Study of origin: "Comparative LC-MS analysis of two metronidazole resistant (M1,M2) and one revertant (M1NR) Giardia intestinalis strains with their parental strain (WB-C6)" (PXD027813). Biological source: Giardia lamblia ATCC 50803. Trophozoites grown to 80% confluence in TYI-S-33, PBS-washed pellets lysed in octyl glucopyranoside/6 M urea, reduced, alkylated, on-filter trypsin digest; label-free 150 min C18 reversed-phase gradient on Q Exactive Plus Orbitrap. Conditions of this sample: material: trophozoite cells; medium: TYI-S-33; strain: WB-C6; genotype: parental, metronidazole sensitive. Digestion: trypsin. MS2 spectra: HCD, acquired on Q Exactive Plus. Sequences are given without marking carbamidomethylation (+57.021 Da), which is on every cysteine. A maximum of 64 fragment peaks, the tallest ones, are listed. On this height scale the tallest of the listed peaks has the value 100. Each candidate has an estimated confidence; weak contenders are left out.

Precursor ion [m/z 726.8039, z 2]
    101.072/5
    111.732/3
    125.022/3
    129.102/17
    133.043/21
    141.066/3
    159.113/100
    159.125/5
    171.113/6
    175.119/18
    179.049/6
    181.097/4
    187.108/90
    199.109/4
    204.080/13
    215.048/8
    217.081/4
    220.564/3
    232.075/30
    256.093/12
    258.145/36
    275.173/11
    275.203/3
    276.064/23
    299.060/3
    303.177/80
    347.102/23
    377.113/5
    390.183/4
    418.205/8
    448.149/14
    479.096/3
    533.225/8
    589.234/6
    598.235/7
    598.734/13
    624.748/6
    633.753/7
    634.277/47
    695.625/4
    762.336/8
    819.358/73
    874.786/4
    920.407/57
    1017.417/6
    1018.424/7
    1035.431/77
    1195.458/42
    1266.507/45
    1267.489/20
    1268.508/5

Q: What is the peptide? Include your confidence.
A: SVACDTGQTDDQR (confidence 0.99)

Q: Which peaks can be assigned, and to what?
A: imm Q (101.072), imm C(cam) (133.043), a2 (159.113), internal-VA (171.113), y1 (175.119), b2 (187.108), internal-AC-CO (204.080), internal-DT (217.081), internal-AC (232.075), b3 (258.145), internal-CD (276.064), y2 (303.177), internal-ACD (347.102), internal-CDT (377.113), y3 (418.205), internal-ACDT (448.149), y4 (533.225), y10-H2O++ (589.234), y10++ (598.235), y11-H2O++ (624.748), y11++ (633.753), y5 (634.277), y6 (762.336), y7 (819.358), y8 (920.407), y9-H2O (1017.417), y9-H2O M+1 (1018.424), y9 (1035.431), y10 (1195.458), y11 (1266.507)